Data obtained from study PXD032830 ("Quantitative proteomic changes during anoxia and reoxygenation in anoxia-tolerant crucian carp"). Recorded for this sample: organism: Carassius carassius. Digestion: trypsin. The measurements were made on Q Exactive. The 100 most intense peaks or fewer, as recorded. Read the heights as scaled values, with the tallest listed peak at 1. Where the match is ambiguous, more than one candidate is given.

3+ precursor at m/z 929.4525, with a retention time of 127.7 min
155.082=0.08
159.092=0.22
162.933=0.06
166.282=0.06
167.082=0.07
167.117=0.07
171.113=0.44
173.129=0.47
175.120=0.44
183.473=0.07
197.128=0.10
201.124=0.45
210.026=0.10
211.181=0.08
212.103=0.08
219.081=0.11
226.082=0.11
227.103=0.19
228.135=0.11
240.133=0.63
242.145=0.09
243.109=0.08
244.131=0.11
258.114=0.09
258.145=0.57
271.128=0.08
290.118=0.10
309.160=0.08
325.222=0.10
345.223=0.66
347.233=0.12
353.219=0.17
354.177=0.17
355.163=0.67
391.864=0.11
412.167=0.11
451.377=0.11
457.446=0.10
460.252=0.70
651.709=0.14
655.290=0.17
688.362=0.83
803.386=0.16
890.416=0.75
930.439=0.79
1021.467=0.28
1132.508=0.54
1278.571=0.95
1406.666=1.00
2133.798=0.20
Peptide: GISLNPEQWNQLKEQMSDIDDAVR (90%)
PTMs: none; Chemical formula: C118H188N34O42S; Calculated monoisotopic mass: 2785.3341 Da; Cleavages seen: 11 of 23; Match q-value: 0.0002; Observed mass: 2785.336 Da; Order not fixed by the main ion series: G1-I2, L4-L12, E14-Q15, I19-D20, A22-V23
Annotated peaks: 1406.666 y12; 1278.571 y11; 688.362 y6; 890.416 y8; 460.252 y4; 355.163 int(PEQ); 345.223 y3; 240.133 b3-18; 258.145 b3; 1132.508 y10-17; 173.129 int(IS-28); 201.124 int(IS); 175.120 y1; 171.113 b2; 1021.467 y9; 159.092 Imm-W; 227.103 int(PE); 655.290 int(PEQWN); 353.219 b4-18; 803.386 y7; 219.081 int(MS); 228.135 int(LN); 243.109 int(NQ); 212.103 int(NP)